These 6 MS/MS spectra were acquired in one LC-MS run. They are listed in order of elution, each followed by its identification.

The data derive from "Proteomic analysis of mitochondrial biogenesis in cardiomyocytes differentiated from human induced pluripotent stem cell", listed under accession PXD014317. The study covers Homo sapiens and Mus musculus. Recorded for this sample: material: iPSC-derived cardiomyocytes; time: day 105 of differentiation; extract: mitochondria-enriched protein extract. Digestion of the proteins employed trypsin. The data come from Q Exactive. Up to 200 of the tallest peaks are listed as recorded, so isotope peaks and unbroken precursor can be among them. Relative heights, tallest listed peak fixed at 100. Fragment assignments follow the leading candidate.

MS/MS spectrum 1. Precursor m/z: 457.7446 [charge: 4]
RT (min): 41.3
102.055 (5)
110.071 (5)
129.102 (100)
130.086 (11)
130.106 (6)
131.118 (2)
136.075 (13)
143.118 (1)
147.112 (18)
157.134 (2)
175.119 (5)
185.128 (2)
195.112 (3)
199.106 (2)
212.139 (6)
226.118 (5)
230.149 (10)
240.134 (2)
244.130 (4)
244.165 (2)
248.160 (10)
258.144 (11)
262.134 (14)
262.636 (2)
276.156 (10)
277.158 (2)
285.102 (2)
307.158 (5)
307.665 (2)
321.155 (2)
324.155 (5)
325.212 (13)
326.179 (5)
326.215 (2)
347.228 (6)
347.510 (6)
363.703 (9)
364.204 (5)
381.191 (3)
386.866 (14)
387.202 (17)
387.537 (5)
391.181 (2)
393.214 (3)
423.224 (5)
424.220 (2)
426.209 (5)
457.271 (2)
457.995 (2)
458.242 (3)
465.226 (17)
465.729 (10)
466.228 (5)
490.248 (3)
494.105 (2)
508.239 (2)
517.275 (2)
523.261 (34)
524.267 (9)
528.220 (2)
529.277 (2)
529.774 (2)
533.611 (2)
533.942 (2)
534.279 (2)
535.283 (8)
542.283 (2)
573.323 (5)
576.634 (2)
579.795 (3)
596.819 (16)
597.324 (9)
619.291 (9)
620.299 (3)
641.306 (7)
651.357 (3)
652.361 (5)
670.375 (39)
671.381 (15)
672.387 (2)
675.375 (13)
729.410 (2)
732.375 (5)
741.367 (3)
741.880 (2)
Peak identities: y1+ +K at 147.112, y2+ +T at 248.160, y3+ +V at 347.228, y5+ +PE at 573.323, y6+ +P at 670.375, y11++ at 596.819, y14+++ +YDK at 533.611, b2+ +TK at 230.149, b3+ +Y at 393.214, b4+ +D at 508.239, b10++ at 579.795, b10+++ at 386.866, b13++ +PPE at 741.367, y1-H2O+ at 129.102, y1-NH3+ at 130.086, y6-H2O+ at 652.361, b2-H2O+ at 212.139, int PPE at 324.155, int PPEV at 423.224, int GRPD at 426.209, int PGRPD at 523.261, int PPEVT at 524.267, int KYDK at 535.283, immonium E at 102.055, immonium Y at 136.075, y1-H2O+ M+1 at 130.106, b10+++ M+1 at 387.202, b10+++ M+2 at 387.537, y14+++ M+1 at 533.942, y14+++ M+2 at 534.279, y11++ M+1 at 597.324, y6+ M+1 at 671.381, y6+ M+2 at 672.387
Peptide: TKYDKPGRPDPPEVTK [0.99]
Calculated monoisotopic mass: 1826.9527 Da
Error: -1.8 ppm
Precursor neutral mass: 1826.949 Da

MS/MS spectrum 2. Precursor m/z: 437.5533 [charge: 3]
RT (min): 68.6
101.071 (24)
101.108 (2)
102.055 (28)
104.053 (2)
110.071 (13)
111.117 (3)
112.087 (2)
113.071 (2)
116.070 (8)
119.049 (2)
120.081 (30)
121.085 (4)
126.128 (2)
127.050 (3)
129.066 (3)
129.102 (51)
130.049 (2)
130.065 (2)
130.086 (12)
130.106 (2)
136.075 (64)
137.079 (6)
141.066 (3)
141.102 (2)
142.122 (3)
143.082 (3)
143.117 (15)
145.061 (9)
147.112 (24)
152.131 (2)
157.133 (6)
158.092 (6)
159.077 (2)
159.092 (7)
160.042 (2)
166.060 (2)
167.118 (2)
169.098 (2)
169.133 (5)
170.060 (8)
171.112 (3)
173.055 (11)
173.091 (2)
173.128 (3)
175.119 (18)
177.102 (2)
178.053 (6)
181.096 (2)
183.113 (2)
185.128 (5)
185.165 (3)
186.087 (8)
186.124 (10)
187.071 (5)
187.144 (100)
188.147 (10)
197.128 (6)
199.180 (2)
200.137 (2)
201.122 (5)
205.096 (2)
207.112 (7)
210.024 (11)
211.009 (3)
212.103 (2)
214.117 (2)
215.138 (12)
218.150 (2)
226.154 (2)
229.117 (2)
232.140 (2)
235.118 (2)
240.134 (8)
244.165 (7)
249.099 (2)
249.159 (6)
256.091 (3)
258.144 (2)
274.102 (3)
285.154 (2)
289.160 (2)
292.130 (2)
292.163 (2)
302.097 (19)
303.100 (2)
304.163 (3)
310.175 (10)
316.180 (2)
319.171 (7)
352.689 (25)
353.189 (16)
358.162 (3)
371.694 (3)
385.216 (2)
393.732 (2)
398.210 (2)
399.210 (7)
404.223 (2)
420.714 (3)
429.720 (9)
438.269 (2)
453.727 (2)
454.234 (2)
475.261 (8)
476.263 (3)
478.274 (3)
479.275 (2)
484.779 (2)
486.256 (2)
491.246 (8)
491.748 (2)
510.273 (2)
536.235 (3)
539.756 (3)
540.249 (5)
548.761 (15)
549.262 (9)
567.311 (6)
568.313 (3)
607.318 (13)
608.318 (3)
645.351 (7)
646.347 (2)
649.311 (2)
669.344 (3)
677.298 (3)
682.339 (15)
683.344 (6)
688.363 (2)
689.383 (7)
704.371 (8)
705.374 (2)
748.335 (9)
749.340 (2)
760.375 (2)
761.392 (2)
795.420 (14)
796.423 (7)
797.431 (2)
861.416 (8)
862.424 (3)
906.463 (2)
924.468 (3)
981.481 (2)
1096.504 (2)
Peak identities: y1+ +K at 147.112, y2+ +Y at 310.175, y4+ +EK at 567.311, y5+ +D at 682.339, y6+ +L at 795.420, y6++ at 398.210, y7+ +E at 924.468, y8+ +G at 981.481, y8++ at 491.246, y9+ +D at 1096.504, y9++ at 548.761, b2+ +TL at 215.138, y1-H2O+ at 129.102, y1-NH3+ at 130.086, y2-H2O+ at 292.163, y7-H2O+ at 906.463, y7-H2O++ at 453.727, y9-H2O++ at 539.756, y9-NH3++ at 540.249, b2-H2O+ at 197.128, a2+ at 187.144, int DGE at 302.097, int ELD at 358.162, int LDEK at 486.256, int DEKY at 536.235, immonium K at 101.108, immonium E at 102.055, immonium Y at 136.075, immonium Y M+1 at 137.079, a2+ M+1 at 188.147, int DGE M+1 at 303.100, y8++ M+1 at 491.748, y9++ M+1 at 549.262, y4+ M+1 at 568.313, y5+ M+1 at 683.344, y6+ M+1 at 796.423, y6+ M+2 at 797.431
Peptide: TLDGELDEKYK [0.99]
Calculated monoisotopic mass: 1309.6402 Da
Error: -1.6 ppm
Precursor neutral mass: 1309.638 Da

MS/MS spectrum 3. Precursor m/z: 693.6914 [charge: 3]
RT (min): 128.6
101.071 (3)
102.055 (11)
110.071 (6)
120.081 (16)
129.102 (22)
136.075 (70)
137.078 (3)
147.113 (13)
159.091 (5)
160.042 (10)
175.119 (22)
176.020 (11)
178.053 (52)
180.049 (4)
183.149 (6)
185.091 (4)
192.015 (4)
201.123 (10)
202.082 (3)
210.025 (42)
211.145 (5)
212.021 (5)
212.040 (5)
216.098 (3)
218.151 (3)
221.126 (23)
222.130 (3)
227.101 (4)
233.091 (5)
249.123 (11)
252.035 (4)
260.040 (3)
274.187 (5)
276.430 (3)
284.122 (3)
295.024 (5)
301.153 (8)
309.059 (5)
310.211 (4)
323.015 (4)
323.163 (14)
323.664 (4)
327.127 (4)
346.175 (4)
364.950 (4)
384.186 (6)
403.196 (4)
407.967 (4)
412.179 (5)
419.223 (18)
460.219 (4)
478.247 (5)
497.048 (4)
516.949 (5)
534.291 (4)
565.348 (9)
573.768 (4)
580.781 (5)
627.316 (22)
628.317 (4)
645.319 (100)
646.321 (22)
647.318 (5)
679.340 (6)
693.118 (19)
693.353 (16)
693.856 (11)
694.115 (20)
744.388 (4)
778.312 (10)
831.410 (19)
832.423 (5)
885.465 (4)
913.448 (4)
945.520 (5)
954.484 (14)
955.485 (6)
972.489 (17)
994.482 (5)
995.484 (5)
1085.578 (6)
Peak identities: y1+ +K at 147.113, y4+ +GQS at 419.223, y6+ +PE at 645.319, y6++ at 323.163, y7+ +V at 744.388, y8+ +S at 831.410, y9+ +Y at 994.482, b2+ +NS at 202.082, b3+ +V at 301.153, b8+ at 885.465, b9+ +S at 972.489, b10+ +L at 1085.578, y1-H2O+ at 129.102, b3-NH3+ at 284.122, b9-H2O+ at 954.484, b10-H2O++ at 534.291, int LS at 201.123, int QS at 216.098, int PE at 227.101, int PEGQ at 412.179, immonium Q at 101.071, immonium E at 102.055, immonium Y at 136.075, immonium Y M+1 at 137.078, y6++ M+1 at 323.664, y6+ M+1 at 646.321, b9-H2O+ M+1 at 955.485, y9+ M+1 at 995.484
Peptide: NSVKVDELSLYSVPEGQSK [0.99]
Calculated monoisotopic mass: 2078.0532 Da
Error: -0.4 ppm
Precursor neutral mass: 2078.052 Da

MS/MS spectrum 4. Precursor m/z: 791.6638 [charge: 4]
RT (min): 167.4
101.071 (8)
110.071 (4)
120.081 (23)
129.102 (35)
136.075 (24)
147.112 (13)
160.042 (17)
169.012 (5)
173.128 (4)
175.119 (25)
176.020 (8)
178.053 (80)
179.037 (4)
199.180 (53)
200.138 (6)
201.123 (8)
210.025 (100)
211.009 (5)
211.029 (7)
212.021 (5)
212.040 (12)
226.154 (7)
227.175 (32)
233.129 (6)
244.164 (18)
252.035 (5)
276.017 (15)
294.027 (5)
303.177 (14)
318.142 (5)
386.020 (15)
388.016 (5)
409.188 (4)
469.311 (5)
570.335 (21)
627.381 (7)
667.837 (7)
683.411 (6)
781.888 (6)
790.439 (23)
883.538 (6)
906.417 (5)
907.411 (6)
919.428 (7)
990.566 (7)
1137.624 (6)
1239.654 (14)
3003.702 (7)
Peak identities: y1+ +K at 147.112, y2+ +P at 244.164, y4+ +PK at 469.311, y6+ +GT at 627.381, y9+ +TVY at 990.566, y10+ +F at 1137.624, b2+ +IL at 227.175, y1-H2O+ at 129.102, y2-H2O+ at 226.154, a2+ at 199.180, int PYG at 318.142, immonium Q at 101.071, immonium H at 110.071, immonium F at 120.081, immonium Y at 136.075
Peptide: ILLDQGQTHSVETPYGSVTFTVYGTPKPK [0.90]
Calculated monoisotopic mass: 3162.6237 Da
Error: +0.7 ppm
Precursor neutral mass: 3162.626 Da

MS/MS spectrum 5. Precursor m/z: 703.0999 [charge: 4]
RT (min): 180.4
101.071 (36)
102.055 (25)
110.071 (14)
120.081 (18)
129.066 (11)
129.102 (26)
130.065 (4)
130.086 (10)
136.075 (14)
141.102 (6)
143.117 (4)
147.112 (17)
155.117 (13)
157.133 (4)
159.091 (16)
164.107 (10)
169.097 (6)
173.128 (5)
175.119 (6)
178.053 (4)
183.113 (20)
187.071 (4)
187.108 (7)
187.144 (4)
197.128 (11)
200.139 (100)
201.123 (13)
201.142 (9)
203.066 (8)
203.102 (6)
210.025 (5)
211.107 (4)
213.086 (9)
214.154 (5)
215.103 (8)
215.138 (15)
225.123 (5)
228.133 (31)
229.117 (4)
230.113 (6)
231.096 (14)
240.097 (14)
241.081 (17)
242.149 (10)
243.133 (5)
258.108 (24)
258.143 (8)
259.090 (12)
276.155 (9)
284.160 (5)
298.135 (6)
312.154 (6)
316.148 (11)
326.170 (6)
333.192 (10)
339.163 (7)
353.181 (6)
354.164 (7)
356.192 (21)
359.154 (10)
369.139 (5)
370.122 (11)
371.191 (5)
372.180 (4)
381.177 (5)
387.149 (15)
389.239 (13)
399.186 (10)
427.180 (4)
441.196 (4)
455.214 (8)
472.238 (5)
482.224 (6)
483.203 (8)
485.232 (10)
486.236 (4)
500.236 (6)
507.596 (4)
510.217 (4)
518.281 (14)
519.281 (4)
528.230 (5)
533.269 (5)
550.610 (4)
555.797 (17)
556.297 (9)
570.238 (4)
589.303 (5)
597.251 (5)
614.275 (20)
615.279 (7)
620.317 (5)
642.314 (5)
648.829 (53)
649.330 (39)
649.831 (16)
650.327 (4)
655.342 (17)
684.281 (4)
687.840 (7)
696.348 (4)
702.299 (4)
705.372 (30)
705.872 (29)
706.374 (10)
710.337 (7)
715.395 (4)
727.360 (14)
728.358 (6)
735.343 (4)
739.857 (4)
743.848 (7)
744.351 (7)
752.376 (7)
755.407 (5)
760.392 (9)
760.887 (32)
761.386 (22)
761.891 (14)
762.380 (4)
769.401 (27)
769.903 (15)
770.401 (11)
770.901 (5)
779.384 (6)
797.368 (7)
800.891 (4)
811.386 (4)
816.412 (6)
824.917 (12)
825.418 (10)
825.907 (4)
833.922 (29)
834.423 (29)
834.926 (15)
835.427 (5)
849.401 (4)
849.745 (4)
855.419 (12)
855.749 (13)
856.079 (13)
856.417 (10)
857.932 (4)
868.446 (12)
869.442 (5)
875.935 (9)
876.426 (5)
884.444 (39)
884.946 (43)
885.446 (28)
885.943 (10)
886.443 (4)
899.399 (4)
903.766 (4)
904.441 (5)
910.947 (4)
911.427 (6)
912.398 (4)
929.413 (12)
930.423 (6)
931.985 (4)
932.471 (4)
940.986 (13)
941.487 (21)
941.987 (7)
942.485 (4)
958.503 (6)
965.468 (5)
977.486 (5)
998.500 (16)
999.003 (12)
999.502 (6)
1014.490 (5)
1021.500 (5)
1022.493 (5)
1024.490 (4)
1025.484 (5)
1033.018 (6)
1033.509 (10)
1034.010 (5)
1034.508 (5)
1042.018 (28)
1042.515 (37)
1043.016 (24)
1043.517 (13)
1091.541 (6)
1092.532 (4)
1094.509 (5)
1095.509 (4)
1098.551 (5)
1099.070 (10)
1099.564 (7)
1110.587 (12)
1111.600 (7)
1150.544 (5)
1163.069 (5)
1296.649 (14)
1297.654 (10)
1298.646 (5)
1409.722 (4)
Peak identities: y1+ +K at 147.112, y2+ +E at 276.155, y3+ +L at 389.239, y4+ +E at 518.281, y5+ +H at 655.342, y7+ +NV at 868.446, y10+ +GGK at 1110.587, y10++ at 555.797, y11++ +E at 620.317, y12+ +G at 1296.649, y12++ at 648.829, y13+ +L at 1409.722, y13++ at 705.372, y14++ +Q at 769.401, y15++ +E at 833.922, y16++ +T at 884.444, y17++ +L at 940.986, y18++ +D at 998.500, y19++ +S at 1042.018, y20++ +I at 1098.551, y21++ +E at 1163.069, b2+ +NL at 228.133, b3+ +Q at 356.192, b4+ +E at 485.232, b5+ +E at 614.275, b6+ +I at 727.360, b8+ +SD at 929.413, y1-H2O+ at 129.102, y1-NH3+ at 130.086, y2-H2O+ at 258.143, y2-NH3++ at 130.065, y14-H2O++ at 760.392, y14-NH3++ at 760.887, y15-H2O++ at 824.917, y16-NH3++ at 875.935, y17-H2O++ at 931.985, y17-NH3++ at 932.471, y19-H2O++ at 1033.018, y19-NH3++ at 1033.509, b2-NH3+ at 211.107, b3-NH3+ at 339.163, b5-NH3+ at 597.251, b6-NH3+ at 710.337, b7-NH3+ at 797.368, b8-NH3+ at 912.398, b9-H2O+ at 1024.490, b9-NH3+ at 1025.484, a2+ at 200.139, int IS-CO at 173.128, int IS-H2O at 183.113, int GE at 187.071, int LT-CO at 187.144, int LT-H2O at 197.128, int IS at 201.123, int SD at 203.066, int TE-CO at 203.102, int TE-H2O at 213.086, int LQ-CO at 214.154, int LT at 215.138, int EI-H2O at 225.123, int DL at 229.117, int QE-CO at 230.113, int TE at 231.096, int QE-H2O at 240.097, int EE-H2O at 241.081, int LQ at 242.149, int EI at 243.133, int QE at 258.108, int EE at 259.090, int ISD at 316.148, int LQE-H2O at 353.181, int TEQ at 359.154, int QEE-H2O at 369.139, int LQE at 371.191, int QEE at 387.149, int LTEQ at 472.238, int LQEE at 500.236, immonium Q at 101.071, immonium E at 102.055, immonium H at 110.071, a2+ M+1 at 201.142, b4+ M+1 at 486.236, y4+ M+1 at 519.281, y10++ M+1 at 556.297, b5+ M+1 at 615.279, y12++ M+1 at 649.330, y12++ M+2 at 649.831, y12++ M+3 at 650.327, y13++ M+1 at 705.872, y13++ M+2 at 706.374, b6+ M+1 at 728.358, y14-NH3++ M+1 at 761.386, y14-NH3++ M+2 at 761.891, y14++ M+1 at 769.903, y14++ M+2 at 770.401, y14++ M+3 at 770.901, y15-H2O++ M+1 at 825.418, y15++ M+1 at 834.423, y15++ M+2 at 834.926, y15++ M+3 at 835.427, y7+ M+1 at 869.442, y16++ M+1 at 884.946, y16++ M+2 at 885.446, y16++ M+3 at 885.943, b8+ M+1 at 930.423, y17++ M+1 at 941.487, y17++ M+2 at 941.987, y17++ M+3 at 942.485, y18++ M+1 at 999.003, y18++ M+2 at 999.502, y19-NH3++ M+1 at 1034.010, y19-NH3++ M+2 at 1034.508, y19++ M+1 at 1042.515, y19++ M+2 at 1043.016, y19++ M+3 at 1043.517, y12+ M+1 at 1297.654, y12+ M+2 at 1298.646
Peptide: NLQEEISDLTEQLGEGGKNVHELEK [0.99]
Calculated monoisotopic mass: 2808.3777 Da
Error: -2.6 ppm
Precursor neutral mass: 2808.370 Da

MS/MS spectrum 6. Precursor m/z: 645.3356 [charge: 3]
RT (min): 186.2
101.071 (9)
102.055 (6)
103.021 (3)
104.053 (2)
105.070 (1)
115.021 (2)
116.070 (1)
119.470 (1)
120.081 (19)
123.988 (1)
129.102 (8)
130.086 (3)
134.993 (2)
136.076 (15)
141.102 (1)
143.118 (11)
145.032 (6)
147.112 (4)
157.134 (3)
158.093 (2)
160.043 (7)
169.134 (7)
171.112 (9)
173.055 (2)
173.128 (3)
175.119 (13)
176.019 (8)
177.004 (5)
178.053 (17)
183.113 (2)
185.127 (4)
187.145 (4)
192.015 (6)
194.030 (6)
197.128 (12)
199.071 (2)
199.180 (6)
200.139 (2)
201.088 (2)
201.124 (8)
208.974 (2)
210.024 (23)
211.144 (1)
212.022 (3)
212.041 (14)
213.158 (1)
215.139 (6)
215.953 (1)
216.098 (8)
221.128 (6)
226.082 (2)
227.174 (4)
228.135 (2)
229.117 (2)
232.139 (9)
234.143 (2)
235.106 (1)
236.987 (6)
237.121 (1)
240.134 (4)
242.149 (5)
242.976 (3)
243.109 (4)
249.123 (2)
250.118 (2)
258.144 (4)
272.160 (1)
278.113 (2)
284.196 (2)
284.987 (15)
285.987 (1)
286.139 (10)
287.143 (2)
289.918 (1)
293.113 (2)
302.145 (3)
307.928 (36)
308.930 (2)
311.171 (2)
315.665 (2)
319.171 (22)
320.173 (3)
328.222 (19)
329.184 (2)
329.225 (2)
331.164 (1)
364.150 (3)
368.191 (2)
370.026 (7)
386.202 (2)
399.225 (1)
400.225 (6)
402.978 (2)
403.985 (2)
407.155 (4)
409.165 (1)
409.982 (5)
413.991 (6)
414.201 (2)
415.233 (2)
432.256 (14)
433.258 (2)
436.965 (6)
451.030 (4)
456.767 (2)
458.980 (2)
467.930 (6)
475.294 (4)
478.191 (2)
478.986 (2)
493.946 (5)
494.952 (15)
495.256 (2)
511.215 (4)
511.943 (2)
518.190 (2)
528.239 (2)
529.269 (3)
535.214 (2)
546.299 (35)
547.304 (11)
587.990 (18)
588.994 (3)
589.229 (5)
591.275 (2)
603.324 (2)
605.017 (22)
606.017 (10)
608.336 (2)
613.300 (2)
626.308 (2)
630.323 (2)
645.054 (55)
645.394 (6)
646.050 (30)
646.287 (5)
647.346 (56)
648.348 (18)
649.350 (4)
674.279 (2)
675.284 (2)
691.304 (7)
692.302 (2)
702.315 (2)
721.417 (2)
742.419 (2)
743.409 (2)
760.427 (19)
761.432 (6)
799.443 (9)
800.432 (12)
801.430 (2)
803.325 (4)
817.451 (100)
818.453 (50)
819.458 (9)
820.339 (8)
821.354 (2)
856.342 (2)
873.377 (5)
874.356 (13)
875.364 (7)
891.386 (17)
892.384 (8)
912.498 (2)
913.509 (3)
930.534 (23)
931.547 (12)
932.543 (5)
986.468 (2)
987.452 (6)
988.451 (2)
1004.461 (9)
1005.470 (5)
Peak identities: y1+ +R at 175.119, y2+ +G at 232.139, y3+ +S at 319.171, y4+ +L at 432.256, y5+ +N at 546.299, y6+ +T at 647.346, y7+ +L at 760.427, y8+ +G at 817.451, y9+ +L at 930.534, y16+++ at 587.990, b2+ +DG at 173.055, b3+ +L at 286.139, b4+ +Q at 414.201, b5+ +N at 528.239, b6+ +Y at 691.304, b7+ +E at 820.339, b8+ +A at 891.386, b9+ +L at 1004.461, y1-NH3+ at 158.093, y3-NH3+ at 302.145, y4-NH3+ at 415.233, y5-NH3+ at 529.269, y6-NH3+ at 630.323, y6-NH3++ at 315.665, y7-H2O+ at 742.419, y7-NH3+ at 743.409, y8-H2O+ at 799.443, y8-NH3+ at 800.432, y8-H2O++ at 400.225, y9-NH3+ at 913.509, y9-H2O++ at 456.767, b5-NH3+ at 511.215, b6-NH3+ at 674.279, b7-NH3+ at 803.325, b8-H2O+ at 873.377, b8-NH3+ at 874.356, a3+ at 258.144, a4+ at 386.202, int GL-CO at 143.118, int AL-CO at 157.134, int GL at 171.112, int LS-CO at 173.128, int LS-H2O at 183.113, int AL at 185.127, int LT-CO at 187.145, int LT-H2O at 197.128, int LL-CO at 199.180, int NL-CO at 200.139, int EA at 201.088, int LS at 201.124, int LT at 215.139, int TN at 216.098, int LL at 227.174, int NL at 228.135, int LQ at 242.149, int QN at 243.109, int NY-CO at 250.118, int GLT at 272.160, int NY at 278.113, int LLG at 284.196, int YE at 293.113, int YEA at 364.150, int NYE at 407.155, int NYEA at 478.191, int QNYE at 535.214, immonium Q at 101.071, immonium E at 102.055, immonium Y at 136.076, b3+ M+1 at 287.143, y3+ M+1 at 320.173, y4+ M+1 at 433.258, y5+ M+1 at 547.304, y6+ M+1 at 648.348, y6+ M+2 at 649.350, b6+ M+1 at 692.302, y7+ M+1 at 761.432, y8-NH3+ M+1 at 801.430, y8+ M+1 at 818.453, y8+ M+2 at 819.458, b8-NH3+ M+1 at 875.364, b8+ M+1 at 892.384, b9+ M+1 at 1005.470
Peptide: DGLQNYEALLGLTNLSGR [0.99]
Calculated monoisotopic mass: 1932.9905 Da
Error: -2.9 ppm
Precursor neutral mass: 1932.985 Da